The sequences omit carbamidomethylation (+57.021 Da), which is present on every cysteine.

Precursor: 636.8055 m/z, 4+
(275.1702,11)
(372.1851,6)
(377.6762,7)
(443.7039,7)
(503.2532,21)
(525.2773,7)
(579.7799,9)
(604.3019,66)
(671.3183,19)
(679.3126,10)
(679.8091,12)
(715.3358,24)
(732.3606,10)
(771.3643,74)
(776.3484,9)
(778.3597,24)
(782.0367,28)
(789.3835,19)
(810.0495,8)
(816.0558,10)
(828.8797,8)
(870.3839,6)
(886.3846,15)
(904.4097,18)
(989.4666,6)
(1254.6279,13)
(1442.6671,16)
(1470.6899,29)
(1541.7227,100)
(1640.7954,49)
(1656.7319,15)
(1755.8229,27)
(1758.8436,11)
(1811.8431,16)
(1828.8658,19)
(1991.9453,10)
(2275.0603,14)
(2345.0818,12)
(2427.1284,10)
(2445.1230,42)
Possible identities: {"VTASGHYGSDRPELAVDGQTNNAGK": 0.99}
Explained intensity: 76% | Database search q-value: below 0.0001 | Organism: Akkermansia muciniphila | Precursor neutral mass: 2543.193 Da | Residues whose order the peaks leave open: A3-H6, G8-E13, A23-K25
Peak annotations: 1541.7227 is b15, 771.3643 is b15 2+, 604.3019 is y6, 1640.7954 is b16, 2445.1230 is y24, 1470.6899 is b14, 782.0367 is y23 3+, 1755.8229 is b17, 715.3358 is y7-NH3, 503.2532 is y5, 1828.8658 is y18, 789.3835 is y8, 904.4097 is y9, 1811.8431 is y18-NH3, 886.3846 is y9-H2O, 679.8091 is b13 2+ iso1, 275.1702 is y3, 679.3126 is b13 2+, 2427.1284 is y24-H2O, 732.3606 is y7, 1991.9453 is y19, 443.7039 is y9-H2O 2+, 372.1851 is y4-NH3

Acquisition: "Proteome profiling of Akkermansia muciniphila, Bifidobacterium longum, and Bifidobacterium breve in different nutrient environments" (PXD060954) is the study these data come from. The sample was prepared from Akkermansia muciniphila ATCC BAA-835. Experimental condition: strain: ATCC BAA-835; treatment: monoculture; medium: BHI base medium; material: cell pellet; time: 24 h. Digestion protease: trypsin. Mass spectrometer used: timsTOF Pro.